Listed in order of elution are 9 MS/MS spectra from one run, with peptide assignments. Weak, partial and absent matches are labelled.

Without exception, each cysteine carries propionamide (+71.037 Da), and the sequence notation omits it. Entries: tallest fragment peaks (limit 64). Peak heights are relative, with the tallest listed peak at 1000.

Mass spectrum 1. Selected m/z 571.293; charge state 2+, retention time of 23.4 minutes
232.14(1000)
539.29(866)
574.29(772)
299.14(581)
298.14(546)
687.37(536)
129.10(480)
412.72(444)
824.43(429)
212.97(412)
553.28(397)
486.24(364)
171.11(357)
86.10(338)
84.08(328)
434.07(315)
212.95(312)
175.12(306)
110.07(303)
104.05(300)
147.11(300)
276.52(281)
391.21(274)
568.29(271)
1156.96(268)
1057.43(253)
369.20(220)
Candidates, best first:
1. VAM[Oxidation]HILNN[Deamidated]GR, 99%
What each peak is:
y2	232.14
precursor-CH4SO^2+	539.29
y5	574.29
y6	687.37
y7^2+	412.72
y7	824.43
y8^2+	486.24
b2	171.11
imm L/I	86.10
y1	175.12
imm H	110.07
imm M	104.05
b4-CH4SO	391.21
b5	568.29

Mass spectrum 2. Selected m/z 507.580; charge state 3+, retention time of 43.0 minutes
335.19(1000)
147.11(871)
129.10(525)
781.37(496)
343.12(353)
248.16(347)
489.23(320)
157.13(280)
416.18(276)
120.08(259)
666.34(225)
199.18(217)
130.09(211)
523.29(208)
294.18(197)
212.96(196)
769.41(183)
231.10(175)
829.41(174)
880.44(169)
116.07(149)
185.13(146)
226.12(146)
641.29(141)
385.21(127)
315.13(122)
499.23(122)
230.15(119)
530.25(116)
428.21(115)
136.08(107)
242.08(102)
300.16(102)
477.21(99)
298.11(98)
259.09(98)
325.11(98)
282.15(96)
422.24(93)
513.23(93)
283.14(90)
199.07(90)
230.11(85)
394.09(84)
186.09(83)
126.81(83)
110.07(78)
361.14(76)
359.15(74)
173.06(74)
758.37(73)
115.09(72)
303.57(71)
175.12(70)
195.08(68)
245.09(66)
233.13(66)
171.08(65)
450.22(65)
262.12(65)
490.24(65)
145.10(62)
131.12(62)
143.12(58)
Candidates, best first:
1. TEQGPQVDE[Methyl]TQFK, 90%
What each peak is:
y1	147.11
y1-H2O	129.10
y6	781.37
b4	416.18
imm F	120.08
y5	666.34
y1-NH3	130.09
y4	523.29
y2	294.18
b2	231.10
y7	880.44
b6	641.29
int. EQG	315.13
y3	422.24
b5	513.23
int. QGP	283.14
b3	359.15

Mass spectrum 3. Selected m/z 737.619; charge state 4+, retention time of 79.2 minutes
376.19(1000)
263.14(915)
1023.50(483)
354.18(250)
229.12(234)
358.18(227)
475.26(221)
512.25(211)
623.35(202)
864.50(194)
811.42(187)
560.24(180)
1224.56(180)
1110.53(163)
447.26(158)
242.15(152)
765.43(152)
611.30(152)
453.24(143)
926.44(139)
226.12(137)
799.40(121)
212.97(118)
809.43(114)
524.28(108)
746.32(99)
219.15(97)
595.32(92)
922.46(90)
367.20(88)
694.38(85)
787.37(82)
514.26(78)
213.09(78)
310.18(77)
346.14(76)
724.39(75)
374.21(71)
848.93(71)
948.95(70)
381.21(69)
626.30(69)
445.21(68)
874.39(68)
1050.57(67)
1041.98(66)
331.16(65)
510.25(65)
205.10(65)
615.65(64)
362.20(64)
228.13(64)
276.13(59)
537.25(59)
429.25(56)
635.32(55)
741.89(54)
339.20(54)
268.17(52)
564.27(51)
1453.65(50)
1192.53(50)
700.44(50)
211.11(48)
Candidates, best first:
1. IQPQQVAVWPTM[Oxidation]VDINSPDSLTEAYK as its M+1 isotope, 95%
What each peak is:
y9	1023.50
int. QPQ	354.18
y9^2+	512.25
int. PQQVAV	623.35
b8	864.50
y7	811.42
int. PTM[Oxidation]VD	560.24
y11	1224.56
y10	1110.53
b2	242.15
b7	765.43
y5	611.30
int. PQQV	453.24
y8	926.44
int. PQQVA	524.28
b5	595.32
b6	694.38
y2	310.18
int. PTM[Oxidation]	346.14
y6	724.39
y17^2+	948.95
y3	381.21
b9	1050.57
y18^2+	1041.98
y4	510.25
b3	339.20

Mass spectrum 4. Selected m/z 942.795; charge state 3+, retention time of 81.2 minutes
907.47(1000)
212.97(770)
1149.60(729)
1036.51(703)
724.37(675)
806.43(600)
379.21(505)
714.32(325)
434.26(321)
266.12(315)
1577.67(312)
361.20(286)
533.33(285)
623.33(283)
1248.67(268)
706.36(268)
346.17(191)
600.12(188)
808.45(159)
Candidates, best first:
1. HQLPFTPGM[Oxidation]EFSGMVLETGTDVSTVK as its M+2 isotope, 55%
2. HQLPFTPGMEFSGM[Oxidation]VLETGTDVSTVK as its M+2 isotope, 25%
3. HQLPFTP[Oxidation]GMEFSGMVLETGTDVSTVK as its M+2 isotope, 10%
What each peak is for the first candidate:
y9	907.47
y11	1149.60
y10	1036.51
b6	724.37
y8	806.43
b3	379.21
b13-H2O^2+	714.32
y4	434.26
b2	266.12
b3-H2O	361.20
y5	533.33
b5	623.33
y12	1248.67
b6-H2O	706.36
int. PFT	346.17

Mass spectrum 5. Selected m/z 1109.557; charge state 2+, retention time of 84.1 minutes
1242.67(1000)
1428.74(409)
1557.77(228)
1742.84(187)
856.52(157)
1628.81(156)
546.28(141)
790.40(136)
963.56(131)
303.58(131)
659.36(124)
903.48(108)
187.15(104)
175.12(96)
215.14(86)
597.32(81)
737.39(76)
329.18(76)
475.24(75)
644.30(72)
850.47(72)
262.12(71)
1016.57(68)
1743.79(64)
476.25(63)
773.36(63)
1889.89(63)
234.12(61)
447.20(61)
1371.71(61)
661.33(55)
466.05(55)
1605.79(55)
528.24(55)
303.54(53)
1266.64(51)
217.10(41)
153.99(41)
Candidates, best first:
1. TLNFNAEGEPELLMLANWR, 99%
What each peak is:
y10	1242.67
y12	1428.74
y13	1557.77
y15	1742.84
y14	1628.81
y4	546.28
y6	790.40
y5	659.36
y7	903.48
a2	187.15
y1	175.12
b2	215.14
b3	329.18
y3	475.24
b6-NH3	644.30
int. NF	262.12
y8	1016.57
b4	476.25
b7-NH3	773.36
y16	1889.89
int. NF-CO	234.12
int. NFNA	447.20
y11	1371.71
b6	661.33

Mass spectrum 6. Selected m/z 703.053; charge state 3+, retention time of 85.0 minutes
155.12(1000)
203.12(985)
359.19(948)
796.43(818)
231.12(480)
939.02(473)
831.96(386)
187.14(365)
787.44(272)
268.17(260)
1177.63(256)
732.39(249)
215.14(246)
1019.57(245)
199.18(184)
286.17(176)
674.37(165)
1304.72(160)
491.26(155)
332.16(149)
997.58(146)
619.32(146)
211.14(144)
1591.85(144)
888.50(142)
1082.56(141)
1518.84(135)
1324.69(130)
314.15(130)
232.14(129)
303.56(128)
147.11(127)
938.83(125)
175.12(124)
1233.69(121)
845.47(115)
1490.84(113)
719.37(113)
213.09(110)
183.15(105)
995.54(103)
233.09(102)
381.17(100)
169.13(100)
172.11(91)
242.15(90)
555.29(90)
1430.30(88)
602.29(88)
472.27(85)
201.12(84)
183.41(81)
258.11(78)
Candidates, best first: none found

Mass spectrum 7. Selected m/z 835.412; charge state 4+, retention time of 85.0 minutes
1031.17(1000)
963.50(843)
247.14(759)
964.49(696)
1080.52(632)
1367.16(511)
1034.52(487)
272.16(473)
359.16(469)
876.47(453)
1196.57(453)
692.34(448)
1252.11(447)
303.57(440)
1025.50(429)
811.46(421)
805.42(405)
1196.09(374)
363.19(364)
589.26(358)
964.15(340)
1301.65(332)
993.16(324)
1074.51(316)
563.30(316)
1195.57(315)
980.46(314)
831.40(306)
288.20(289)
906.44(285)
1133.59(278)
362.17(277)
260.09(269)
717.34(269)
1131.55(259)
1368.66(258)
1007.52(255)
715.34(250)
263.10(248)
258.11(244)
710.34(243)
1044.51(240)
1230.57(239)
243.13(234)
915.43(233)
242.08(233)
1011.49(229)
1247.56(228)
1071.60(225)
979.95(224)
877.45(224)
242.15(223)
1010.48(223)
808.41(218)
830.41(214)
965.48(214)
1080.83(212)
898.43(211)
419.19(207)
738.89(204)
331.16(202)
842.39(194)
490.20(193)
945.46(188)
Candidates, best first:
1. VFDSGVMVIELQSHKEEEM[Oxidation]VASALETVSEK as its M+1 isotope, 98%
What each peak is:
y28^3+	1031.17
y9	963.50
b2	247.14
y24^2+	1367.16
y10	1034.52
int. SAL	272.16
int. DSGV	359.16
y8	876.47
y6	692.34
y22^2+	1252.11
y7	805.42
y3	363.19
y23^2+	1301.65
y19^2+	1074.51
y5	563.30
y21^2+	1195.57
y11	1133.59
b3	362.17
int. DSG	260.09
int. DSG-H2O	242.08
y18^2+	1010.48
y16^2+	898.43

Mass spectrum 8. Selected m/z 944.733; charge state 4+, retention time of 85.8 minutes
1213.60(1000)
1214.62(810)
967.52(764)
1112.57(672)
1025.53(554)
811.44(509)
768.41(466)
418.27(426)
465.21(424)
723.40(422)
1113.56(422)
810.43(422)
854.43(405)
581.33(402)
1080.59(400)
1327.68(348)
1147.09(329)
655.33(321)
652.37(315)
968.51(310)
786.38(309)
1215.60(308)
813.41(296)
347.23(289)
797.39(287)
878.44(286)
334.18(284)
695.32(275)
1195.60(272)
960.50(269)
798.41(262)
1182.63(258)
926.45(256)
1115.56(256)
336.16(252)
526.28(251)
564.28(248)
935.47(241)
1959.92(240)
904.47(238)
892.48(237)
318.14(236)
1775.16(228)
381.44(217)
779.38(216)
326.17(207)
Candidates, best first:
1. TFSFVMPSLVEEIPLDKDDLGLITSSQSAAYAISK as its M+3 isotope, 90%
What each peak is:
y12	1213.60
b17^2+	967.52
y11	1112.57
y10	1025.53
y8 isotope	811.44
y4	418.27
b4-H2O	465.21
y7	723.40
y8	810.43
y17-NH3^2+	854.43
y5	581.33
y22^2+	1147.09
y13-NH3^2+	655.33
y6	652.37
b22-NH3^2+	1215.60
y3	347.23
int. SFV	334.18
b6-H2O	695.32
y12-H2O	1195.60
b3	336.16
b5-H2O	564.28
b3-H2O	318.14
int. PLD	326.17

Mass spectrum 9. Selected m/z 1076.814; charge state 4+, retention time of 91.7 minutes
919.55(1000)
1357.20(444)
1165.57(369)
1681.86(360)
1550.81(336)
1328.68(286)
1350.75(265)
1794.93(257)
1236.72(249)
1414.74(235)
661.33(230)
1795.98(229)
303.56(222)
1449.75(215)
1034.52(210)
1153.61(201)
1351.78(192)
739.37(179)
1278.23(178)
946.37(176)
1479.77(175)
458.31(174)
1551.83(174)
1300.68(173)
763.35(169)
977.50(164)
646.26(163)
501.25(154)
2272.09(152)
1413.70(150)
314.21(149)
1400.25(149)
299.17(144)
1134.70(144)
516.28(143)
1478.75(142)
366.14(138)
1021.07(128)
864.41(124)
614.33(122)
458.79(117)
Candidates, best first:
1. LISMAYGQIGMIQALGGFFTYFVIMAENGFLPNHLLGIR as its M+1 isotope, 90%
What each peak is:
y8	919.55
y24^2+	1357.20
b11	1165.57
y15	1681.86
y14	1550.81
y23^2+	1328.68
y12	1350.75
y16	1794.93
y11	1236.72
b6-H2O	661.33
b10	1034.52
y13	1479.77
y4	458.31
b9	977.50
b3	314.21
b5	516.28
y18^2+	1021.07
b8	864.41

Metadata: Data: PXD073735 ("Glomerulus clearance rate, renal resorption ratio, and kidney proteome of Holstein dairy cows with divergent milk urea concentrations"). Derived from Bos taurus. Conditions of this sample: strain: German Holstein; material: kidney cortex and medulla; medium: total mixed ration, 15% crude protein. The digest was prepared with trypsin. The mass spectrometer used for acquisition was Q Exactive HF.